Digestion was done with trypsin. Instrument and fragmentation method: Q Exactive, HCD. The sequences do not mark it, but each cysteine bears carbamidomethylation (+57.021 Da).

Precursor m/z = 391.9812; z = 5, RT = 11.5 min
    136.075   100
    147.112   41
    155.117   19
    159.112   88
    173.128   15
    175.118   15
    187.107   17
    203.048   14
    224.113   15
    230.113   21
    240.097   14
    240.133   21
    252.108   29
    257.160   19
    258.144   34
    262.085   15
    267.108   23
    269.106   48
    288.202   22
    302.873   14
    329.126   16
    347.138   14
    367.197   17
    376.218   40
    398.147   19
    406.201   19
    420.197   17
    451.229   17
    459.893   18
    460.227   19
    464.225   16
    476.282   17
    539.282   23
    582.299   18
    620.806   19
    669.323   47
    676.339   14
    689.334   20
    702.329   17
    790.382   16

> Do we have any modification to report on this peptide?
The answer is no.

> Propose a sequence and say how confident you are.
1. TCSVMHEALHNHYTQK: 0.99

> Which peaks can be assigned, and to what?
- 147.112: y1
- 376.218: y3
- 539.282: y4
- 676.339: y5
- 790.382: y6
- 464.225: y7^2
- 620.806: y10^2
- 689.334: y11^2
- 459.893: y11^3
- 262.085: b2
- 257.160: y2-18
- 258.144: y2-17
- 329.126: int CSV-18
- 347.138: int CSV
- 398.147: int MHE
- 451.229: int HEAL
- 136.075: imm. Y
- 460.227: y11^3 isotope